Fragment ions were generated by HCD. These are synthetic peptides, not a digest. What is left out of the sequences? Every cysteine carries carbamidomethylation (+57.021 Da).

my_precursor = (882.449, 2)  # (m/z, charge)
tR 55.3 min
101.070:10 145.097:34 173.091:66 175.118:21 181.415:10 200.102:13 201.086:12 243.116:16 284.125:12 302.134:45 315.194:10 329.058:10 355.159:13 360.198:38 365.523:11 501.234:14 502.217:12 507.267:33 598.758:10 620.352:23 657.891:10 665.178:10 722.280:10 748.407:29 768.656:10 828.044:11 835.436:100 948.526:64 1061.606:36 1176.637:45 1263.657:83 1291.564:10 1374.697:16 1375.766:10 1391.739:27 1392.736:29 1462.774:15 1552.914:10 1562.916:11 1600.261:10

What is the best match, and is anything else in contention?
TAEAQSDLLSQLFGQR
P(correct): 99%

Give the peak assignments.
175.12 y1; 360.20 y3; 507.27 y4; 620.35 y5; 748.41 y6; 835.44 y7; 948.53 y8; 1061.61 y9; 1176.64 y10; 1263.66 y11; 1391.74 y12; 1462.77 y13; 173.09 b2; 302.13 b3; 501.23 b5; 1374.70 y12-NH3; 284.13 b3-H2O; 355.16 b4-H2O; 145.10 a2; 200.10 internal AQ; 201.09 internal AE; 101.07 Q immonium; 1392.74 y12 iso1

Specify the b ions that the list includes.
b2, b3 and b5.

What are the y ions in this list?
y1, y3, y4, y5, y6, y7, y8, y9, y10, y11, y12 and y13.